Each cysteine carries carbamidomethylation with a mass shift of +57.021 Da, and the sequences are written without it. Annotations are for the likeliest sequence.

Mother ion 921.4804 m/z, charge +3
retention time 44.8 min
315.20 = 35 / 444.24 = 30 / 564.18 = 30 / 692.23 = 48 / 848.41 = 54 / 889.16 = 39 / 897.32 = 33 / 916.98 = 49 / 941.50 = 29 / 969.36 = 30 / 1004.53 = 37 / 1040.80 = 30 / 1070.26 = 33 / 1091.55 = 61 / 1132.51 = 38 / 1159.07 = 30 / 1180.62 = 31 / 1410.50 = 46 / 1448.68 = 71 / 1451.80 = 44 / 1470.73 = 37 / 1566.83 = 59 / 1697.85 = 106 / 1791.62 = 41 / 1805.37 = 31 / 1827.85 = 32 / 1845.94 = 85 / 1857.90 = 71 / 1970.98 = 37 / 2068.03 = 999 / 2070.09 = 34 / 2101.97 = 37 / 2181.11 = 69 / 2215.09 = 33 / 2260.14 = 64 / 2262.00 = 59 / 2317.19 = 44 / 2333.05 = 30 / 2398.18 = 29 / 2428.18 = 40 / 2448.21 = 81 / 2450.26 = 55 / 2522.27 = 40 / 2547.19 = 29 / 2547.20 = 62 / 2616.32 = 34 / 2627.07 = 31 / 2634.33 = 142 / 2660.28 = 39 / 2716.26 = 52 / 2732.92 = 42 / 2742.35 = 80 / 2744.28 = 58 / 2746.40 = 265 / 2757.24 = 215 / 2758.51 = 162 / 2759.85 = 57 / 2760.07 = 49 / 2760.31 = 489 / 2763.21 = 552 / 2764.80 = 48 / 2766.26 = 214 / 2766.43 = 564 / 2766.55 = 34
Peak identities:
mz,ion
2634.33,y23
2448.21,b21
1448.68,y12
2260.14,y20
1091.55,y9-H2O
1566.83,b14
1451.80,b13
315.20,y3
2616.32,b23
444.24,y4
Call: KNYPNLLVTTGLHDSQVQYFEPAK
Conf.: 0.90
Not ruled out: none in contention
Modifications: none
Chemical formula: C126H192N32O38
Theoretical neutral mass: 2761.4075 Da
Intensity explained: 10%
Bonds covered: 8 of 23
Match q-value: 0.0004
Precursor neutral mass: 2761.419 Da
Stretches of unproven order: N2-P4, N5-L12, S15-F20, P22-A23

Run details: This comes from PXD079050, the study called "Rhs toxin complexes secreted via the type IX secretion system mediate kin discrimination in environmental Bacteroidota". Sample origin: Chryseobacterium nematophagum. Recorded for this sample: material: culture supernatant (secreted proteins); time: overnight culture; extract: TCA precipitation. Enzymatic digestion was performed using trypsin. Recorded on timsTOF HT.